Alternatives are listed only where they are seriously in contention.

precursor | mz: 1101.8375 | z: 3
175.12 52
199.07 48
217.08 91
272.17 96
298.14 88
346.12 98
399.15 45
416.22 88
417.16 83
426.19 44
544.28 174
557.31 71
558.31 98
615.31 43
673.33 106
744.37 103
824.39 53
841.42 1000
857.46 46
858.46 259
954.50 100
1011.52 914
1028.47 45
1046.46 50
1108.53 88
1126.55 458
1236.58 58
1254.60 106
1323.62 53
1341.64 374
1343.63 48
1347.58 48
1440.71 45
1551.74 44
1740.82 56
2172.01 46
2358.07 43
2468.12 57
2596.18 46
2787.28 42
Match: VSEEASSQQWDTSKGDQVSQN[Deamidated]GLPAEQGSPR (near certain)
Theoretical neutral mass: 3302.4923 Da | Intensity explained: 83% | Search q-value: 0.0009
Fragment assignments: 175.12 y1 | 199.07 SE-H2O internal | 217.08 SE internal | 272.17 y2 | 298.14 b3-H2O | 346.12 SEE internal | 416.22 y4 | 417.16 SEEA internal | 544.28 y5 | 673.33 y6 | 744.37 y7 | 824.39 y8-NH3 | 841.42 y8 | 954.50 y9 | 1011.52 y10 | 1108.53 y11-H2O | 1126.55 y11 | 1254.60 y12 | 1323.62 y13-H2O | 1341.64 y13 | 1440.71 y14 | 1551.74 y15-NH3 | 1740.82 y17 | 2172.01 y21 | 2358.07 y22 | 2468.12 y23-H2O | 2596.18 y24-H2O

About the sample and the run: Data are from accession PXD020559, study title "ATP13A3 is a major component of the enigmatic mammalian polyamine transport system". The specimen is from Cricetulus griseus. Sample conditions: strain: CHO cells; material: cells; extract: membrane fraction. Enzyme used for proteolysis: trypsin. The instrument used was Q Exactive HF. Fragment peaks have been charge-reduced to 1+ wherever their charge could be determined.